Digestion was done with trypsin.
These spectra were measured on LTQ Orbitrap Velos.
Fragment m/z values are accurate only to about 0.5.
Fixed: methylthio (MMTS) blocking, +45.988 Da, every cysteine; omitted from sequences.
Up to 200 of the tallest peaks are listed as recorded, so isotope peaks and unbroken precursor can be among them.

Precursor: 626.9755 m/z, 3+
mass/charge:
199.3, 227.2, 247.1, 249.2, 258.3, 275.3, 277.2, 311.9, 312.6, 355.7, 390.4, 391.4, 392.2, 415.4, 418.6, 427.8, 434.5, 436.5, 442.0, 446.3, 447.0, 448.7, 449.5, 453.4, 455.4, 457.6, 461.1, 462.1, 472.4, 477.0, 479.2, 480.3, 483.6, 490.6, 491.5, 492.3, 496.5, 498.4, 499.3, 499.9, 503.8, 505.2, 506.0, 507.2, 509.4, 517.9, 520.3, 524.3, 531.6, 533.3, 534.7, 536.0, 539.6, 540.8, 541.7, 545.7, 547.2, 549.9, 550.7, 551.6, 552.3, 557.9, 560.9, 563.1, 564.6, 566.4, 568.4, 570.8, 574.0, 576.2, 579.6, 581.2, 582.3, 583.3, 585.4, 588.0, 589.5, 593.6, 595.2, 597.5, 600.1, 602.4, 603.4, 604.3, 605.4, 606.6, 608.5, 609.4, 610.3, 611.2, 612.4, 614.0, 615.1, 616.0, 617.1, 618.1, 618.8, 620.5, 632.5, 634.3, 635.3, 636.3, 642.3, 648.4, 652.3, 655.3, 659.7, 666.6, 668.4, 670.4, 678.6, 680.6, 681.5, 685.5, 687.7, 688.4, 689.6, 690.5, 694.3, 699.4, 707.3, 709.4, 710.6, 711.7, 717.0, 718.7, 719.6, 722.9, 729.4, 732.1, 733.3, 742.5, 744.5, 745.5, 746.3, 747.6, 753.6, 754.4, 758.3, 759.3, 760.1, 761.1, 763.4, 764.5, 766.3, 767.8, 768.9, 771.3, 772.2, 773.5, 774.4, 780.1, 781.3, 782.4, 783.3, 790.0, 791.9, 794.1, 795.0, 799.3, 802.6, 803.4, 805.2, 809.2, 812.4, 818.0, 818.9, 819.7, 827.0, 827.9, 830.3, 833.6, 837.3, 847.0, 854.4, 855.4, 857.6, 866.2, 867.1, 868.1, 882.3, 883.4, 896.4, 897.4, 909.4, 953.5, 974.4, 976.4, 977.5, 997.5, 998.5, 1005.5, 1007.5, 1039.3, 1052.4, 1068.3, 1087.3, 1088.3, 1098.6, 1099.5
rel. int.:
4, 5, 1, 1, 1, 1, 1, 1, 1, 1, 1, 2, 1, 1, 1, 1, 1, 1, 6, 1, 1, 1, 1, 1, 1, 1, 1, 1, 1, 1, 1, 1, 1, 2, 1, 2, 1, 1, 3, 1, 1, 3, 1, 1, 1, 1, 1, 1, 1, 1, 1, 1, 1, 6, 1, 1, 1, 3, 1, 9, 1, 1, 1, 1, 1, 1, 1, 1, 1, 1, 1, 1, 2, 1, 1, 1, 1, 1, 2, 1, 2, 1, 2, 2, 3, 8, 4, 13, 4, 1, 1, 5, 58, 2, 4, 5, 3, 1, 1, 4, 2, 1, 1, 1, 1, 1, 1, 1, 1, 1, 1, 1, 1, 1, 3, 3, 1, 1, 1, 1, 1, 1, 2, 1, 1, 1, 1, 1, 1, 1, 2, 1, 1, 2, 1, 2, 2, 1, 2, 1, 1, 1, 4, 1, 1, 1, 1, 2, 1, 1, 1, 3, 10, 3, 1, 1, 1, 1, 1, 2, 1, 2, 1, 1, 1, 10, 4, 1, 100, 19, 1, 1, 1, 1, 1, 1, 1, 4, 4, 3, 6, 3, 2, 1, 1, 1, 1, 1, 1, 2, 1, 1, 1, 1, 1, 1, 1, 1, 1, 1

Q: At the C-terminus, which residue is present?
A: K, lysine.

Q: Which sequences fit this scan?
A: ILPKEEWTTFEDDQK
ID confidence: 0.99

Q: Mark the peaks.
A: a2 199.3, b2 227.2, y7^2 442.0, y8^2 492.3, b8^2 499.3, y4 505.2, y4 M+1 506.0, b9^2 549.9, y13^3 551.6, b10-NH3^2 615.1, y5 634.3, y5 M+1 635.3, y6-H2O 763.4, y6-H2O M+1 764.5, y6 781.3, y6 M+1 782.4, y13-H2O^2 818.0, y13^2 827.0, b14^2 867.1, y7 882.3, b7 896.4, b7 M+1 897.4, b8 997.5, b8 M+1 998.5

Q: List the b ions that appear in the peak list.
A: b2, b7, b8, b9 and b14.

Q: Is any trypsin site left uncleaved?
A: The sequence shows 1: after K4.